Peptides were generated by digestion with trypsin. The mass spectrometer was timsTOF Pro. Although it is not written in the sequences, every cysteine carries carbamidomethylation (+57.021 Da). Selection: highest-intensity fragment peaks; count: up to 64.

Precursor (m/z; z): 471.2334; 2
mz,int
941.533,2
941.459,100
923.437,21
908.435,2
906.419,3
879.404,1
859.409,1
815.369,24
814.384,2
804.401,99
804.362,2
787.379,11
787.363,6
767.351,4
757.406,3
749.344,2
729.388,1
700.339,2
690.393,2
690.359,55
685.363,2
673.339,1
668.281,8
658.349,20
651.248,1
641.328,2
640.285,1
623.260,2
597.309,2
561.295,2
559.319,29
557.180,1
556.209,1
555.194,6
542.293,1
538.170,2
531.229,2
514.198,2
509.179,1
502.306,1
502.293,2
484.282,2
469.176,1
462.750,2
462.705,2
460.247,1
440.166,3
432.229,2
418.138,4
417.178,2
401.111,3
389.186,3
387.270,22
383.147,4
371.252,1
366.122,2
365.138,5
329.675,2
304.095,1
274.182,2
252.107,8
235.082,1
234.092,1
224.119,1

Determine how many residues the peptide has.
8 residues in total.

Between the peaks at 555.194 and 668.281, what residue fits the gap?
The residue mass of leucine or isoleucine (L/I) is 113.084, which matches the gap of 113.087.

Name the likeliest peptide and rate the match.
HNMGDIVR
Chance of being right: 99%

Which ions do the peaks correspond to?
235.082	b2-NH3
252.107	b2
304.095	int. MGD
365.138	b3-H2O
366.122	b3-NH3
383.147	b3
387.270	y3
417.178	int. MGDI
418.138	int. NMGD
440.166	b4
484.282	y4-H2O
502.293	y4
538.170	b5-NH3
542.293	y5-NH3
555.194	b5
559.319	y5
640.285	a6
651.248	b6-NH3
668.281	b6
673.339	y6-NH3
690.359	y6
749.344	b7-H2O
767.351	b7
787.379	y7-NH3
804.401	y7
941.459	precursor

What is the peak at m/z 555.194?
That's b5 at m/z 555.194, in other words the first 5 residues (HNMGD), charge 1+.

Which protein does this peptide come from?
Chaperone protein ClpB (clpB, Q9A9T4), residues 767 to 774.

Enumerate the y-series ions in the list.
y3, y4, y5, y6 and y7.

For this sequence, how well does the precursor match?
The computed m/z is 471.2347; the error is therefore -2.8 ppm.